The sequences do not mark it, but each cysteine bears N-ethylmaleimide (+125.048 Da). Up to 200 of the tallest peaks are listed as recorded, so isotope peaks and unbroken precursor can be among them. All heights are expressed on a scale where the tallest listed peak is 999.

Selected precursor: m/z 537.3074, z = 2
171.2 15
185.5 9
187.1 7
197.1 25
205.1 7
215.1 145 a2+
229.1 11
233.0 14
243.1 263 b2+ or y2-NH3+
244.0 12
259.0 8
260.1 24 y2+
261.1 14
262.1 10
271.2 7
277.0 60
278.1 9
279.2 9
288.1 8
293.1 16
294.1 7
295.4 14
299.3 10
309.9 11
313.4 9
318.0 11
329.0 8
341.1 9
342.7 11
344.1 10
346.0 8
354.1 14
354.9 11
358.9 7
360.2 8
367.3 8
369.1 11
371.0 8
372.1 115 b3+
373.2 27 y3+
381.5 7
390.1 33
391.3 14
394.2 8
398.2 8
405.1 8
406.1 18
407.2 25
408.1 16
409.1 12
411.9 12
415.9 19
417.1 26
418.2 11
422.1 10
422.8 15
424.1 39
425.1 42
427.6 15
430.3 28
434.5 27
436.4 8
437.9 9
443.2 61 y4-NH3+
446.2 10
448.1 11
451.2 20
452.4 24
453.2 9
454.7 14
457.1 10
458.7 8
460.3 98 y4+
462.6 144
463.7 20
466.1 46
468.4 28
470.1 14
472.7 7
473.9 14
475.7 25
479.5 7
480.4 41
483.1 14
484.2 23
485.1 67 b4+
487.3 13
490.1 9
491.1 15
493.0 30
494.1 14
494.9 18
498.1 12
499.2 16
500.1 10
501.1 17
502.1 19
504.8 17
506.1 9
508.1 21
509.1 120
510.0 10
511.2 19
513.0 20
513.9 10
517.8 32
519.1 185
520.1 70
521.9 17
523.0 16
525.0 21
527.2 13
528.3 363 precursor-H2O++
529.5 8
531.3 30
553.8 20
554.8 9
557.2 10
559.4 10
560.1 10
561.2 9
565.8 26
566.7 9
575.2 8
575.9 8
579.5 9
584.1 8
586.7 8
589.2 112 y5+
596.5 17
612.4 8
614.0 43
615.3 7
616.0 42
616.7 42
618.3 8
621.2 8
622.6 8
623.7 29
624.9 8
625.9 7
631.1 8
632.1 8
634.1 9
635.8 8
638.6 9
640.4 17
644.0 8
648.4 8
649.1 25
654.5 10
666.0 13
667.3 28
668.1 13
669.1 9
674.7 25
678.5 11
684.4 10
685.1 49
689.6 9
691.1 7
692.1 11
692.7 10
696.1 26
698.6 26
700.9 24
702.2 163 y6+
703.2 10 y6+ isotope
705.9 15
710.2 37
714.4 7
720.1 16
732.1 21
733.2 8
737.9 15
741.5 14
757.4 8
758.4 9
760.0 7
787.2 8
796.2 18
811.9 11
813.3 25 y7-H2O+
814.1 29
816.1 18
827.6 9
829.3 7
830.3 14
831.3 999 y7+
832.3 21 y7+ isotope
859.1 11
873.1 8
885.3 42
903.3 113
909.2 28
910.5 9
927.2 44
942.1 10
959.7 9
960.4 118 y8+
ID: IEELESILK
Conf.: 99%
Mods: none | Chemical formula: C48H84N10O17 | Precursor error: -1.3 ppm | Backbone bonds with an ion: 7 of 8 | Precursor neutral mass: 1072.600 Da

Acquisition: Proteolysis: trypsin. Instrument: Orbitrap Fusion Lumos (fragmentation by CID). Fragment masses are of low resolution, good to about 0.5 m/z.